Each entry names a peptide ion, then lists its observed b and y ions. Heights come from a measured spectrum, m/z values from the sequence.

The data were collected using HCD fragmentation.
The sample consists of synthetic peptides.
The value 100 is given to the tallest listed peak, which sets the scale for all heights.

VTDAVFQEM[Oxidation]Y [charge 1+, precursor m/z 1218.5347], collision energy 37
182.081	10	y1+
201.123	20	b2+
316.150	72	b3+
329.117	27	y2+
387.187	100	b4+
458.159	3	y3+
486.256	12	b5+
633.324	2	b6+

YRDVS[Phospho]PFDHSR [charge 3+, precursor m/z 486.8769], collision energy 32
175.119	19	y1+
200.109	26	y3++
257.622	16	y4++
262.151	28	y2+
320.172	6	b2+
331.156	5	y5++
379.683	27	y6++
399.210	84	y3+
435.199	20	b3+
514.237	100	y4+
534.267	7	b4+
661.305	53	y5+
758.358	8	y6+

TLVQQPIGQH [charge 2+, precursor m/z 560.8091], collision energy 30
156.077	14	y1+
215.139	100	b2+
276.150	3	y5++
314.207	14	b3+
341.157	22	y3+
404.209	6	y7++
442.266	21	b4+
454.241	6	y4+
510.285	2	y9++
551.294	83	y5+
570.325	5	b5+
679.352	11	y6+
807.411	14	y7+
906.479	18	y8+

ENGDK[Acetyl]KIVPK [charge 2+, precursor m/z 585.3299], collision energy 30
147.113	12	y1+
244.093	3	b2+
244.166	100	y2+
343.234	9	y3+
377.763	9	y6++
463.787	9	y8++
520.809	14	y9++
586.247	2	b5+
714.342	2	b6+
754.519	7	y6+
827.426	9	b7+
926.494	30	b8+

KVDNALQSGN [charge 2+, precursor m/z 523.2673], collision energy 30
133.061	100	y1+
190.082	36	y2+
228.171	4	b2+
264.642	2	b5++
277.114	51	y3+
321.184	10	b6++
343.198	8	b3+
385.214	5	b7++
405.173	19	y4+
428.730	5	b8++
457.241	8	b4+
518.257	6	y5+
528.278	35	b5+
641.362	57	b6+
769.420	45	b7+
856.452	20	b8+
913.474	23	b9+

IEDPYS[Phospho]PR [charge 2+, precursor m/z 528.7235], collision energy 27
175.119	29	y1+
243.134	100	b2+
272.172	40	y2+
350.147	39	y5++
358.161	49	b3+
407.660	18	y6++
699.286	89	y5+
814.313	80	y6+
943.356	18	y7+

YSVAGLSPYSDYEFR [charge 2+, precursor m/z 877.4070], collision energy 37
175.119	40	y1+
251.103	63	b2+
322.187	79	y2+
350.171	12	b3+
421.208	5	b4+
451.230	10	y3+
478.230	2	b5+
538.738	6	y8++
614.293	100	y4+
729.320	9	y5+
816.352	20	y6+
979.416	13	y7+
1076.468	88	y8+
1163.500	61	y9+
1276.584	11	y10+
1303.584	1	b12+
1333.606	37	y11+
1404.643	23	y12+
1503.711	2	y13+

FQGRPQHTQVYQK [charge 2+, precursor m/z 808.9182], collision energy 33
147.113	12	y1+
275.171	35	y2+
276.134	12	b2+
438.235	62	y3+
476.741	23	b8++
489.257	31	b4+
537.303	19	y4+
540.770	92	b9++
590.305	100	b10++
665.362	8	y5+
671.355	8	y11++
671.836	58	b11++
714.368	19	b6+
735.865	35	b12++
766.409	8	y6+
851.427	27	b7+
952.475	15	b8+
1080.533	27	b9+
1128.580	12	y9+
1179.602	38	b10+
1341.702	8	y11+
1342.665	38	b11+
1470.724	8	b12+